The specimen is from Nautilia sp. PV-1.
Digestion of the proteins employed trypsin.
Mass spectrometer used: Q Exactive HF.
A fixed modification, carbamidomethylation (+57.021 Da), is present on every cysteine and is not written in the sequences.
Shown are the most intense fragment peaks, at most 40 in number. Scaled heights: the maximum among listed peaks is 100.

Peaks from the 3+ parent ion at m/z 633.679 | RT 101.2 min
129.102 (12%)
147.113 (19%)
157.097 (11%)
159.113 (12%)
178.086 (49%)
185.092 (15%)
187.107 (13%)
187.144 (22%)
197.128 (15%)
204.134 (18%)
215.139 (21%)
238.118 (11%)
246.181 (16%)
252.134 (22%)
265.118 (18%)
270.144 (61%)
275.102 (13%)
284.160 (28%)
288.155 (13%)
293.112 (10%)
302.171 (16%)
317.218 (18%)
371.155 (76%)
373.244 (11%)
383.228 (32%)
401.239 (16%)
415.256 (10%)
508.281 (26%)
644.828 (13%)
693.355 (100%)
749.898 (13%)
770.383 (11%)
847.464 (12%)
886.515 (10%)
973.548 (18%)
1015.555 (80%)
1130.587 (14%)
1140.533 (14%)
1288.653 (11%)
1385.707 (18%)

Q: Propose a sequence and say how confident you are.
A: VSTIIPSADPATHSYIVK (firm)

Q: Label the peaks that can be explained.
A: 693.355 is y13(2+) | 1015.555 is y9 | 371.155 is internal PSAD | 270.144 is b3-18 | 383.228 is b4-18 | 284.160 is internal STI-18 | 508.281 is y9(2+) | 187.144 is internal TI-28 | 215.139 is internal TI | 147.113 is y1 | 1385.707 is y13 | 401.239 is b4 | 246.181 is y2 | 302.171 is internal STI | 185.092 is internal PS | 197.128 is internal TI-18 | 1130.587 is y10 | 187.107 is b2 | 644.828 is y12(2+) | 288.155 is b3 | 749.898 is y14(2+) | 159.113 is a2 | 129.102 is y1-18 | 847.464 is y7 | 1288.653 is y12 | 373.244 is a4 | 157.097 is internal PS-28 | 415.256 is internal STII

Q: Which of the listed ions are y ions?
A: y1, y2, y7, y9, y10, y12, y13 and y14.

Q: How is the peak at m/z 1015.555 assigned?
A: What appears at m/z 1015.555 is y9, namely the last 9 residues (PATHSYIVK), charge 1+.

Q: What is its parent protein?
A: Secretion protein HlyD (NAMH_1439, B9L643, Nautilia profundicola), residues 237 to 254.

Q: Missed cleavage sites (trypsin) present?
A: It has none.